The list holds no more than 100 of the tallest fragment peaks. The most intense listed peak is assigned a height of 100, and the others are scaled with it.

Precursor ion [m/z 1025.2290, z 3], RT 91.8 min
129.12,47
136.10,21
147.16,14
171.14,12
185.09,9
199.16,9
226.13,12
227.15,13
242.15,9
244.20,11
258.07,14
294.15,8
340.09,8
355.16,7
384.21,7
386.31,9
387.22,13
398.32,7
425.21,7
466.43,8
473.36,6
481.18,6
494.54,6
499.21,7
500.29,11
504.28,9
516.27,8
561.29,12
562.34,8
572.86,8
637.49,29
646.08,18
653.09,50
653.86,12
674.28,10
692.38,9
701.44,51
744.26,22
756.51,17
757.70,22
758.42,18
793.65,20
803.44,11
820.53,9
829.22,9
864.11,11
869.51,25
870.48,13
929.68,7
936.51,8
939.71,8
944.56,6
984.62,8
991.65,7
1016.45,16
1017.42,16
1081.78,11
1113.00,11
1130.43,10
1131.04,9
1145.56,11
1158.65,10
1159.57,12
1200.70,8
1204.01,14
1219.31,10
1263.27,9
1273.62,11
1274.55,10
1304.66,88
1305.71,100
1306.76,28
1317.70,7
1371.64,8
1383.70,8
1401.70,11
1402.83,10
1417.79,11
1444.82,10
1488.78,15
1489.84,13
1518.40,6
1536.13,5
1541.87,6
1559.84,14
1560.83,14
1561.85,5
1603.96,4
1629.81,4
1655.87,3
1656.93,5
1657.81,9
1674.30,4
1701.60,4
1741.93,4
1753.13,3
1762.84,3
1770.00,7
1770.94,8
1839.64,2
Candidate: VVSGRQEIFQEQLAAIPEFKELGPLFK 99%
Modified residues: none
Chemical formula: C143H225N35O40
Theoretical neutral mass: 3072.6648 Da
Precursor mass error: +0.1 ppm
Cleavages seen: 19 of 26
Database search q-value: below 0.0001
Observed mass: 3072.665 Da
Residues whose order the peaks leave open: S3-R5, Q6-E7, P17-F19, P24-L25
Ion assignments: [(129.12, "y1-H2O"), (147.16, "y1"), (171.14, "a2"), (199.16, "b2"), (258.07, "a3"), (294.15, "y2"), (466.43, "y8^2"), (481.18, "b5-H2O"), (499.21, "b5"), (504.28, "y4"), (561.29, "y5"), (572.86, "b10^2"), (637.49, "b11^2"), (653.09, "y11^2"), (674.28, "y6"), (701.44, "b12^2"), (756.51, "b7"), (757.70, "b13^2 or b20^3"), (793.65, "b14^2"), (803.44, "y7"), (829.22, "b15^2"), (869.51, "b8"), (870.48, "b8 M+1"), (1016.45, "b9"), (1159.57, "y20^2"), (1200.70, "b21^2"), (1273.62, "b11"), (1274.55, "b11 M+1"), (1304.66, "y11"), (1383.70, "b12-H2O"), (1401.70, "b12"), (1402.83, "b12 M+1"), (1417.79, "y12"), (1488.78, "y13"), (1489.84, "y13 M+1"), (1541.87, "y14-H2O"), (1559.84, "y14"), (1560.83, "y14 M+1"), (1655.87, "y15-NH3"), (1656.93, "b15"), (1770.00, "b16"), (1770.94, "b16 M+1")]

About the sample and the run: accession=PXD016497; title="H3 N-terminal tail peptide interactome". The sample under study is from Xenopus laevis. Recorded for this sample: material: egg extract; extract: biotinylated H3.3 N-terminal tail peptide pull-down, streptavidin beads. Peptides were generated by digestion with trypsin. Acquisition: HCD on Orbitrap Fusion. The fragment scans are low resolution (about ±0.5 m/z).